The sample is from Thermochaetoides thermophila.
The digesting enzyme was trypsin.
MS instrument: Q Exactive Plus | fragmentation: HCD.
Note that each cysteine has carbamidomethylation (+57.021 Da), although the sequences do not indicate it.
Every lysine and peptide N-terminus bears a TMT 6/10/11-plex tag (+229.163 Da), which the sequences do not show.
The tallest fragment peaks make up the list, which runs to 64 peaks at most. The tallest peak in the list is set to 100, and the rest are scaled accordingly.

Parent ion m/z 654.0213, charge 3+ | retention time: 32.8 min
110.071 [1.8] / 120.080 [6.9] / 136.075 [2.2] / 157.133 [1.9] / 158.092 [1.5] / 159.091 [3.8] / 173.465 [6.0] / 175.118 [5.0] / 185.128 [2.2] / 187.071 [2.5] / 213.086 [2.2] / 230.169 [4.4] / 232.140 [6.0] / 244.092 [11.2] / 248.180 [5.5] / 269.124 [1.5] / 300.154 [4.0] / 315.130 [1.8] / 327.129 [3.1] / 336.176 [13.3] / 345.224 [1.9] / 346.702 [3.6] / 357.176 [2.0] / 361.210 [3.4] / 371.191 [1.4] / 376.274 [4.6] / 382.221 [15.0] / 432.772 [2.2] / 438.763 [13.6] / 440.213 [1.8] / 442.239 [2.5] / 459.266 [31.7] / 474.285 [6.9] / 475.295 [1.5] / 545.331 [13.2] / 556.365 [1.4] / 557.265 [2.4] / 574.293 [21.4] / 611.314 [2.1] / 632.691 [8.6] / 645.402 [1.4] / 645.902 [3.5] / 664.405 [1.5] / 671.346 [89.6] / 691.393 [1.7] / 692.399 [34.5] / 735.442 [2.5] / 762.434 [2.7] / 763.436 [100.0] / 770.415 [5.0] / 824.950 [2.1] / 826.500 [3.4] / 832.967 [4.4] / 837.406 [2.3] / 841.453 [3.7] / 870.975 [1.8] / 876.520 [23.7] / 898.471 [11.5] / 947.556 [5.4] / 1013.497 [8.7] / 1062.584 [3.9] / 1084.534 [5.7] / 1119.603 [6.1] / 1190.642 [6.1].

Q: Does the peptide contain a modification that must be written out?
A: Yes, the peptide bears deamidation on N13.

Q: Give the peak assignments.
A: y1 (175.118) | y2 (232.140) | y3 (345.224) | y4 (459.266) | y5 (574.293) | y6 (671.346) | y6++ (336.176) | y7 (770.415) | y8 (841.453) | y9 (898.471) | y10 (1013.497) | y11 (1084.534) | b1 (361.210) | b3 (545.331) | b4 (692.399) | b5 (763.436) | b6 (876.520) | b7 (947.556) | b8 (1062.584) | b9 (1119.603) | b10 (1190.642) | y1-NH3 (158.092) | y4-NH3 (442.239) | y5-NH3 (557.265) | a4 (664.405) | a5 (735.442) | internal LA-CO (157.133) | internal LA (185.128) | internal AD (187.071) | internal PN[Deamidated] (213.086) | internal ADG (244.092) | internal IAD (300.154) | internal ADGA (315.130) | internal PN[Deamidated]N (327.129) | internal IADG (357.176) | internal AIAD (371.191) | internal PN[Deamidated]NI (440.213) | imm F (120.080) | whole tag (230.169)

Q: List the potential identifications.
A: MLAFAIADGAVPN[Deamidated]NIGR - 0.99

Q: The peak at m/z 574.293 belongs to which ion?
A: The peak at m/z 574.293 comes from y5, that is, the last 5 residues (NNIGR), charge 1+.

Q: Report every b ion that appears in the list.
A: b1, b3, b4, b5, b6, b7, b8, b9 and b10.